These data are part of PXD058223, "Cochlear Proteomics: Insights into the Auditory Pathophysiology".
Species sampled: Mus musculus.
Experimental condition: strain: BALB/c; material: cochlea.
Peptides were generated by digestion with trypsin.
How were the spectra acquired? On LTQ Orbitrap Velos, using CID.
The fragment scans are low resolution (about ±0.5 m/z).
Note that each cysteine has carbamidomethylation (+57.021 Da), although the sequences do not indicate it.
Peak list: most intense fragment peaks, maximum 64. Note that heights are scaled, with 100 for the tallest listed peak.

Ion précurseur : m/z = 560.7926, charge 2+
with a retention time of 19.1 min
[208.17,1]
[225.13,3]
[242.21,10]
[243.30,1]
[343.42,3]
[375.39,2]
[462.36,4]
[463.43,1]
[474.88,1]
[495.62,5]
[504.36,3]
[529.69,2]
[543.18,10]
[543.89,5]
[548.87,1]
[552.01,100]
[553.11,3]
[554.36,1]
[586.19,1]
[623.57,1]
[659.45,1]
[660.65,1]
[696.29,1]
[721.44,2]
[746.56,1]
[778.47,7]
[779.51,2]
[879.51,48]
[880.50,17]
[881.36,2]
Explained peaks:
- y3 +TVR, 375.39
- y4 +S, 462.36
- y6 +CV, 721.44
- y7 +G, 778.47
- y8 +T, 879.51
- y9++ +Q, 504.36
- b2 +IQ, 242.21
- b3 +T, 343.42
- b2-NH3, 225.13
- b5-NH3, 543.18
- precursor-H2O++, 552.01
- y4 isotope, 463.43
- y7 isotope, 779.51
- y8 isotope, 880.50
Candidate sequences:
* IQTGCVSTVR - 99%
Chemical formula: C45H81N15O16S
Theoretical neutral mass: 1119.5706 Da
Matched intensity: 88%
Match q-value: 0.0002
Source protein: Alpha-tectorin (Tecta, O08523)
Organism: Mus musculus
Order taken from the database: C5-V6, T8-R10